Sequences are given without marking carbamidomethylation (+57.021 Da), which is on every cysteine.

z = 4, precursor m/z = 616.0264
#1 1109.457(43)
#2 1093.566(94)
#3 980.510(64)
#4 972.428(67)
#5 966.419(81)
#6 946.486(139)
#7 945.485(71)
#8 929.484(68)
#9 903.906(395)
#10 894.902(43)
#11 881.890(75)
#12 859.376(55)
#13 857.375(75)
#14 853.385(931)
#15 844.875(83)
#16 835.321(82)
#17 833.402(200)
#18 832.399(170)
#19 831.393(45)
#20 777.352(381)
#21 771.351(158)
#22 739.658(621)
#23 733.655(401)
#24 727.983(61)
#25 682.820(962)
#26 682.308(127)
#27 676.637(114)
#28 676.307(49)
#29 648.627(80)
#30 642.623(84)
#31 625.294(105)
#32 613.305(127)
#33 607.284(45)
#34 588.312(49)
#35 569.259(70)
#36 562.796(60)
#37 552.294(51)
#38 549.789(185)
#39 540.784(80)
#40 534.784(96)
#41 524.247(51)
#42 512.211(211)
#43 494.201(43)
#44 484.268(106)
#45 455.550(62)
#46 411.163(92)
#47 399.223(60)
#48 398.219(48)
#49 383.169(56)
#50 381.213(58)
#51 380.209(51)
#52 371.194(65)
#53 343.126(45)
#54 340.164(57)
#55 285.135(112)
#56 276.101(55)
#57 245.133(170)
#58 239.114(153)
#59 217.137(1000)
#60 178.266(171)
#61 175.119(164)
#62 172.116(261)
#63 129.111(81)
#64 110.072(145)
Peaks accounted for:
- 110.072: imm. H
- 175.119: y1
- 217.137: a2
- 239.114: int. TH
- 245.133: b2
- 340.164: int. THT
- 411.163: int. GDTH
- 455.550: y11^3+
- 484.268: y4
- 569.259: y14^3+
- 613.305: y5
- 648.627: y16^3+
- 682.308: y17^3+
- 682.820: y11^2+
- 739.658: y19^3+
- 777.352: y20^3+
- 844.875: y14-NH3^2+
- 853.385: b8
- 857.375: y7
- 894.902: y15-H2O^2+
- 903.906: y15^2+
- 972.428: y16^2+
- 1109.457: y9
Putative peptide: MLGDTHTPEDVRHDEDETAHR
How sure: 99%
PTMs: none | Explained intensity: 59% | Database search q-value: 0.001 | Protein match: Hypothetical conserved protein (RHE_CH00257, Q2KDK6) | Observed mass: 2460.076 Da

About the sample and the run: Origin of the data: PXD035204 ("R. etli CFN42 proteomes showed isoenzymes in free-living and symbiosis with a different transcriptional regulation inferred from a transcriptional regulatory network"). Source organism: Rhizobium etli CFN 42. The peptides result from digestion with trypsin. For these measurements the instrument was LTQ and fragmentation was done by HCD.